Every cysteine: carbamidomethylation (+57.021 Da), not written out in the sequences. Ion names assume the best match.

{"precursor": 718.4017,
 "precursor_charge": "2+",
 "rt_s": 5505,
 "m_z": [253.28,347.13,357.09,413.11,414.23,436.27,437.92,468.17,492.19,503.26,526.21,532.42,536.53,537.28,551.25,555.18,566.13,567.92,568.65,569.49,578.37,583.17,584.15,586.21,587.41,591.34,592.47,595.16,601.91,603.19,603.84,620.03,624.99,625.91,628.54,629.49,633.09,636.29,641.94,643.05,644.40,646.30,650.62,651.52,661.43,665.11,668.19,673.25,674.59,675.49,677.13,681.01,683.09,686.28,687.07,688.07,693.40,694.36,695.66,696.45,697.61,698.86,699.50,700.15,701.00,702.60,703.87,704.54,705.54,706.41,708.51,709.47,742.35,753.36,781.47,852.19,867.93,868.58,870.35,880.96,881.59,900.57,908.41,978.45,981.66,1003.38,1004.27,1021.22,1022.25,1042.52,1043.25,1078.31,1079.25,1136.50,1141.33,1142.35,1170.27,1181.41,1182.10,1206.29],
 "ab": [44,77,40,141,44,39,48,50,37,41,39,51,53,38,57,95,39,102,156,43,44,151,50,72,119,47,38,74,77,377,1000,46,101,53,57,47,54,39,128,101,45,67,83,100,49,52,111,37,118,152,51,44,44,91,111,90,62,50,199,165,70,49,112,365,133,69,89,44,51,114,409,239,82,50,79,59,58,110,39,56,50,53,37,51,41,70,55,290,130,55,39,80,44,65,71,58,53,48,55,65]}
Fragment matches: y4 at 468.17, y5 +S at 555.18, y6 +I at 668.19, y7 +L at 781.47, y8 +S at 868.58, y9 +L at 981.66, y11(2+) +PQ at 603.84, b5-NH3 at 551.25
Leading candidate: NDPQLSLISAMIK[Label:13C(6)]
Probability correct: 0.99
Other possibilities: none close
Mods: a heavy SILAC label on K13
Error: +2.8 ppm
Explained intensity: 17%
Cleavages seen: 7 of 12
Protein match: Signal transducing adapter molecule 1 (Stam, P70297)
Observed mass: 1434.789 Da
Order not fixed by the main ion series: N1-D2, P3-Q4, A10-K13

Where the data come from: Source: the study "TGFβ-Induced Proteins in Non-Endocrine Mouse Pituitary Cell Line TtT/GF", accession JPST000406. The sample material stems from Mus musculus. Digestion of the proteins employed trypsin. Source instrument: LTQ Orbitrap. MS2 resolution: low (0.5 m/z tolerance).